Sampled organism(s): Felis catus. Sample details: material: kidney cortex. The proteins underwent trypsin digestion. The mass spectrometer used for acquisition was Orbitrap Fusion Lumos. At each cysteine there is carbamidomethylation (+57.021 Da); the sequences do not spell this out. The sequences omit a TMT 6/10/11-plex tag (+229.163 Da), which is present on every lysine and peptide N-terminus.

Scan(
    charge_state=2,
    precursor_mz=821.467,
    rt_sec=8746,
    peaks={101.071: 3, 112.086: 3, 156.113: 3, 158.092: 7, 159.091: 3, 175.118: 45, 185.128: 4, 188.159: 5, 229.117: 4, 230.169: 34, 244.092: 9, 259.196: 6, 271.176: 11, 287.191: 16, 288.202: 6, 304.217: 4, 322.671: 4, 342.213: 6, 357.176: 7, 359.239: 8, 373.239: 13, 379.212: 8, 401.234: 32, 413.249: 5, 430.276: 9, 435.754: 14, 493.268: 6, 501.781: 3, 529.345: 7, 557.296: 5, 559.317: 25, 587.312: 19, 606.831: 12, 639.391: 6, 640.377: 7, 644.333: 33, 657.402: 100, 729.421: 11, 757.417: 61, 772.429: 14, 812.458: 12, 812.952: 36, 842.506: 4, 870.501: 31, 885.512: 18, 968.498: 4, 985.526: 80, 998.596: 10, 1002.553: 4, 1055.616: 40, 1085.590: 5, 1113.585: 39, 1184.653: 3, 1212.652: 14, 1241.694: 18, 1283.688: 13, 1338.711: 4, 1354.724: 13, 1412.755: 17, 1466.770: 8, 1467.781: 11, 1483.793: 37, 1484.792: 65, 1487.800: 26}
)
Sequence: GNWGLLDQVAALR
Chance of being right: 99%
Modifications: only the fixed ones
Monoisotopic mass: 1640.9201 Da
Backbone bonds with an ion: 12 of 12
Precursor neutral mass: 1640.919 Da
Marked peaks:
- 175.118: y1+
- 288.202: y2+
- 359.239: y3+
- 430.276: y4+
- 529.345: y5+
- 657.402: y6+
- 772.429: y7+
- 885.512: y8+
- 998.596: y9+
- 1055.616: y10+
- 1241.694: y11+
- 287.191: b1+
- 401.234: b2+
- 587.312: b3+
- 644.333: b4+
- 757.417: b5+
- 870.501: b6+
- 985.526: b7+
- 1113.585: b8+
- 1212.652: b9+
- 1283.688: b10+
- 1354.724: b11+
- 158.092: y1-NH3+
- 271.176: y2-NH3+
- 342.213: y3-NH3+
- 413.249: y4-NH3+
- 640.377: y6-NH3+
- 1338.711: y12-NH3+
- 968.498: b7-NH3+
- 259.196: a1+
- 373.239: a2+
- 559.317: a3+
- 729.421: a5+
- 842.506: a6+
- 1085.590: a8+
- 1184.653: a9+
- 812.458: prec-H2O++
- 812.952: prec-NH3++
- 185.128: internal AL
- 229.117: internal LD
- 244.092: internal DQ
- 357.176: internal LDQ
- 101.071: Q immonium
- 112.086: R-NH3 immonium
- 159.091: W immonium
- 230.169: intact tag